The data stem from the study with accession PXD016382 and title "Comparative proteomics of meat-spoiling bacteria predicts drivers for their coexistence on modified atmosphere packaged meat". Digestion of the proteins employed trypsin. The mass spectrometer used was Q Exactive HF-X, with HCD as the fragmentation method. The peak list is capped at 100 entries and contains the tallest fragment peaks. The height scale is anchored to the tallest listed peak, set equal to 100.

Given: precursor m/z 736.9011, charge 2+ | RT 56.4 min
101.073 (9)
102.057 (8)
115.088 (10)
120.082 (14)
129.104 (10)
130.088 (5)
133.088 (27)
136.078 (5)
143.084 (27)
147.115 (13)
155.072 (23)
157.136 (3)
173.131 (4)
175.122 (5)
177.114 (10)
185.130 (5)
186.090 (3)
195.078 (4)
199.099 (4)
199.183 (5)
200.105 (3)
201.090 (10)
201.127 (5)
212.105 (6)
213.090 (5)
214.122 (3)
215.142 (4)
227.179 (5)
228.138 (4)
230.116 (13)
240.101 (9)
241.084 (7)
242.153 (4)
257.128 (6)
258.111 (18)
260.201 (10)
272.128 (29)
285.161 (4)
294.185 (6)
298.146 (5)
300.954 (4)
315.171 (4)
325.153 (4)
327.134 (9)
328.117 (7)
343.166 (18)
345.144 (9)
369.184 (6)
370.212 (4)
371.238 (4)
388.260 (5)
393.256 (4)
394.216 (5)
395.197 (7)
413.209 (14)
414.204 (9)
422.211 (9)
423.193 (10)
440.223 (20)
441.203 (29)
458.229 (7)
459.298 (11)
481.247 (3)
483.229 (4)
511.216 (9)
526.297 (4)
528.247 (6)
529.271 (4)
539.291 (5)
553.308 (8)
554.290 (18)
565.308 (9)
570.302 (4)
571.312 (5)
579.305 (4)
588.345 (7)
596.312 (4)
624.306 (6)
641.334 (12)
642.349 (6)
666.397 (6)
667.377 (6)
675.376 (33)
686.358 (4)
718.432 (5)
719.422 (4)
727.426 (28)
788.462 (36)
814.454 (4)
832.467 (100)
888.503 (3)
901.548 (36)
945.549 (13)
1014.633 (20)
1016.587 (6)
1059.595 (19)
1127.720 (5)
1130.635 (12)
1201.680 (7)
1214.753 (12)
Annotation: 102.057 -> imm. E | 115.088 -> a2 | 120.082 -> imm. F | 129.104 -> y1-18 | 130.088 -> y1-17 | 143.084 -> b2 | 147.115 -> y1 | 228.138 -> internal-GLG | 257.128 -> internal-AAN | 272.128 -> b3 | 294.185 -> y2 | 315.171 -> a4 | 325.153 -> b4-18 | 343.166 -> b4 | 370.212 -> internal-AANL | 393.256 -> y3 | 414.204 -> b5 | 440.223 -> internal-PGLGD | 511.216 -> b6-17 | 528.247 -> b6 | 539.291 -> internal-PGLGDV | 565.308 -> y5 | 624.306 -> b7-17 | 641.334 -> b7 | 814.454 -> y8-18 | 832.467 -> y8 | 945.549 -> y9 | 1059.595 -> y10 | 1130.635 -> y11 | 1201.680 -> y12
Rank 1: AAEAANLPGLGDVFK 0.99
Formula: C66H105N17O21; Monoisotopic mass: 1471.7671 Da; Error: +13.9 ppm; Cleavages seen: 10 of 14; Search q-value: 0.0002; From protein: Large ribosomal subunit protein uL10 (rplJ, A0AAW9JVB0); Taxon: Carnobacterium maltaromaticum; Residues whose order the peaks leave open: P8-L10, G11-D12
Further peaks fit a co-eluting peptide: QESLLLLSEAQLK (2+, m/z 736.44): 258.111 -> b2 | 260.201 -> y2 | 345.144 -> b3 | 388.260 -> y3 | 458.229 -> b4 | 459.298 -> y4 | 588.345 -> y5 | 675.376 -> y6 | 788.462 -> y7 | 901.548 -> y8 | 1014.633 -> y9 | 1127.720 -> y10 | 1214.753 -> y11